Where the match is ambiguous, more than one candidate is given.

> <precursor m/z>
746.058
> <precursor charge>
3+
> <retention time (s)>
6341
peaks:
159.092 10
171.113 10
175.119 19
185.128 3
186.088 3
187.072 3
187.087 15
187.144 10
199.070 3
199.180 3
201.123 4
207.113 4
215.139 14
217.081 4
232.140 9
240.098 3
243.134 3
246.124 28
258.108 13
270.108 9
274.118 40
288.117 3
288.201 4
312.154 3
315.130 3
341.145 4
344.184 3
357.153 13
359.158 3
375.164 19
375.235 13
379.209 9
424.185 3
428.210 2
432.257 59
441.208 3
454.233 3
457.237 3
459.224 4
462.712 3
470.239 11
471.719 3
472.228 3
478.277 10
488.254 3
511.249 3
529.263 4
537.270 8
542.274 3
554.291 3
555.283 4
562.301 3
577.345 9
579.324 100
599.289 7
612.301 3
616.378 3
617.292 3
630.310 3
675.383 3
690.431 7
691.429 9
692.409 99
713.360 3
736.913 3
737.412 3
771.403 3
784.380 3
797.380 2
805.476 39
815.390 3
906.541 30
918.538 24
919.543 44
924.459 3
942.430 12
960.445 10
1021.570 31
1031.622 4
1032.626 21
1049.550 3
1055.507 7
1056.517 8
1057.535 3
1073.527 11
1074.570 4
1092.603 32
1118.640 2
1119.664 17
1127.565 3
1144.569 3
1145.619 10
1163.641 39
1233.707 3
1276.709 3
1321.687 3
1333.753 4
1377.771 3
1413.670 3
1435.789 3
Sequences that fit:
1) SWTLEGQTGIAADTLLFGSIR: secure
Chemical formula: C100H158N26O32; Calculated monoisotopic mass: 2235.1535 Da; Explained intensity: 67%; Backbone bonds with an ion: 16 of 20; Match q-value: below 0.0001; Organism: Paracoccus denitrificans; Precursor neutral mass: 2235.152 Da; Order taken from the database: S1-W2, G6-T8, T14-L15
What each peak is: W immonium (159.092) | y1 (175.119) | int IA (185.128) | int GQ (186.088) | int EG (187.072) | int TL-CO (187.144) | int DT-H2O (199.070) | int SI (201.123) | int TL (215.139) | int DT (217.081) | int LE (243.134) | a2 (246.124) | int AAD (258.108) | int ADT-H2O (270.108) | b2 (274.118) | int ADT (288.117) | y2 (288.201) | int EGQ (315.130) | int TLE (344.184) | b3-H2O (357.153) | int AADT (359.158) | b3 (375.164) | y3 (375.235) | y4 (432.257) | b4-H2O (470.239) | b4 (488.254) | y5-NH3 (562.301) | y5 (579.324) | b5-H2O (599.289) | b5 (617.292) | y6-NH3 (675.383) | y6 (692.409) | y8 (906.541) | b9-H2O (942.430) | b9 (960.445) | y9 (1021.570) | b10-H2O (1055.507) | b10-H2O isotope (1056.517) | b10 (1073.527) | y10 (1092.603) | b11 (1144.569) | y11-H2O (1145.619) | y11 (1163.641) | y13 (1333.753) | b14-H2O (1413.670)
Probable co-eluting peptide: LGSNSLIDLVVFGR (2+, m/z 745.42): b2 (171.113) | y2 (232.140) | y3 (379.209) | y4 (478.277) | y5 (577.345) | y6 (690.431) | y8 (918.538) | y9 (1031.622)

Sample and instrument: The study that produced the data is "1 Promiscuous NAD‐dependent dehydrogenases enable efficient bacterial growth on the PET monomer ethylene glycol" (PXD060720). The sample comes from Paracoccus denitrificans SD1. Cell pellets lysed in detergent with heat and sonication, reduced (TCEP), alkylated (iodoacetamide), SP3 cleanup and tryptic digest, C18 desalting; nanoLC C18 reversed-phase, Orbitrap, data-independent acquisition. Sample details: material: cells. Digestion protease: trypsin. Instrument: Orbitrap Exploris 480, HCD.